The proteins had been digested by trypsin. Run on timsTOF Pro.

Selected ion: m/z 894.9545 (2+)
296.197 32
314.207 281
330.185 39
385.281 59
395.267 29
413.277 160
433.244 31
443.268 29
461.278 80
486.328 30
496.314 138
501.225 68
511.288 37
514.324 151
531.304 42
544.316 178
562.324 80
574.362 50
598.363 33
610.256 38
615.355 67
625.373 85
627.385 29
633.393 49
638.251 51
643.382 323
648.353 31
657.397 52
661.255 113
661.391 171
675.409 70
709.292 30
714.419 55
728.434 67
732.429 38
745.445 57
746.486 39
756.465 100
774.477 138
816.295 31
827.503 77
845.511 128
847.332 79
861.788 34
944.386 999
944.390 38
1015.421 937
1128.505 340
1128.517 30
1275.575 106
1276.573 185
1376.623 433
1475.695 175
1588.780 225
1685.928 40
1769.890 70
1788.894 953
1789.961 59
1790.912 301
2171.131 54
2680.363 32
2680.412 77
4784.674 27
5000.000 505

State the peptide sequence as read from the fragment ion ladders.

For the precursor at m/z 894.9545 in charge state 2+, the neutral mass is 1787.894 Da.

y ladder from the C-terminus, baseline water + proton = 19.018:
y? 501.225: +482.207 = residues left unassigned
y? 661.255: +160.030 = C(+57.02)
y? 847.332: +186.077 = W
y? 944.386: +97.054 = P
y? 1015.421: +71.035 = A
y? 1128.505: +113.084 = L/I
y? 1275.575: +147.070 = F
y? 1376.623: +101.048 = T
y? 1475.695: +99.072 = V
y? 1588.780: +113.085 = L/I
Last y ion to MH+: 200.12 = a mass that would fit L/I + S, or T + V

b ions in order from the N-terminus, measured from a proton (1.007):
b? 314.207: +313.200 = residues left unassigned
b? 413.277: +99.070 = V
b? 514.324: +101.047 = T
b? 661.391: +147.067 = F
b? 774.477: +113.086 = L/I
b? 845.511: +71.034 = A

Combined: {200.12}LVTFLAPWC[Carbamidomethyl]{482.207}. These steps give only the mass of each gap. L stands for leucine or isoleucine, which have the same mass.

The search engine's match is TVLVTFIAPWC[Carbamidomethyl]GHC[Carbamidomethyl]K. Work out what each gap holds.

- TV: calculated 200.116, observed 200.12
- GHC[Carbamidomethyl]K: calculated 482.206, observed 482.207
The whole peptide comes to 1787.885 Da, against 1787.894 measured.

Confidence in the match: confident
Ion assignments:
- b3-18, 296.197
- b3, 314.207
- a4, 385.281
- b4-18, 395.267
- b4, 413.277
- int(TFIA), 433.244
- int(LVTF), 461.278
- a5, 486.328
- b5-18, 496.314
- y4, 501.225
- b5, 514.324
- a6, 633.393
- int(PWC[Carbamidomethyl]GH), 638.251
- b6-18, 643.382
- y5, 661.255
- b6, 661.391
- a7, 746.486
- b7-18, 756.465
- b7, 774.477
- b8-18, 827.503
- b8, 845.511
- y6, 847.332
- y7, 944.386
- y8, 1015.421
- y9, 1128.505
- y10, 1275.575
- y11, 1376.623
- y12, 1475.695
- y13, 1588.780
- parent, 1788.894